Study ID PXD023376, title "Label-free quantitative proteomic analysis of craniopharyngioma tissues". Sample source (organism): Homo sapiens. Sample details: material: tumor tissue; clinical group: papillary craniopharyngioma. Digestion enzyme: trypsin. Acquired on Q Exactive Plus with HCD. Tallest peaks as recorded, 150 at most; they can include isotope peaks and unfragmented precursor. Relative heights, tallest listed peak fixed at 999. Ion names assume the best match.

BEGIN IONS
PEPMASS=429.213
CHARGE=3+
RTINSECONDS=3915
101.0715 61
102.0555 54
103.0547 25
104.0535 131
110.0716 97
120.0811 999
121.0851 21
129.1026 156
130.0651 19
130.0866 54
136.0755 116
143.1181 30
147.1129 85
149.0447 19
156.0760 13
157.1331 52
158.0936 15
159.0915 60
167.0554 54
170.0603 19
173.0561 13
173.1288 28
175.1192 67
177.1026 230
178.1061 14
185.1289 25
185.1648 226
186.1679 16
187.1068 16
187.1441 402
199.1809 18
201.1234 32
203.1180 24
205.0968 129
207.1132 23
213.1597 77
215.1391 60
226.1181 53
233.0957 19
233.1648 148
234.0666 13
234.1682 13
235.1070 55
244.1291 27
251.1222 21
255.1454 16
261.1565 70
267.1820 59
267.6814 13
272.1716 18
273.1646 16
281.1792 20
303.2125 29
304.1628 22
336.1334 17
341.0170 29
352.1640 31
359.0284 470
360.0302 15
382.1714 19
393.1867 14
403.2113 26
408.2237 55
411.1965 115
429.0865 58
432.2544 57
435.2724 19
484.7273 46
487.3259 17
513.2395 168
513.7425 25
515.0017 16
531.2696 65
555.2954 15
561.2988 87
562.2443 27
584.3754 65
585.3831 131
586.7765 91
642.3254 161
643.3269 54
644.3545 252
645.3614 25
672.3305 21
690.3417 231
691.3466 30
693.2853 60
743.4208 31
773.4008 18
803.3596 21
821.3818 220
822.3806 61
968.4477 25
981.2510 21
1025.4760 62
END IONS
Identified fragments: immonium E at 102.0555, immonium M at 104.0535, immonium F at 120.0811, immonium F M+1 at 121.0851, y1-H2O at 129.1026, y1-NH3 at 130.0866, y1 at 147.1129, a2 at 233.1648, a2 M+1 at 234.1682, b2 at 261.1565, y2 at 303.2125, internal FGF at 352.1640, y6(2+) at 411.1965, y3 at 432.2544, y7(2+) at 484.7273, y8(2+) at 513.2395, y8(2+) M+1 at 513.7425, y4 at 561.2988, y9(2+) at 586.7765, y5-H2O at 672.3305, y5 at 690.3417, y5 M+1 at 691.3466, y6-H2O at 803.3596, y6 at 821.3818, y6 M+1 at 822.3806, y7 at 968.4477, y8 at 1025.4760
Suggested sequence: IFGFMEEERK
ID confidence: 0.99
PTMs: none; Explained intensity: 43%; Bond coverage: 9 of 9; Protein match: Macrophage mannose receptor 1 (MRC1, P22897); Precursor neutral mass: 1284.617 Da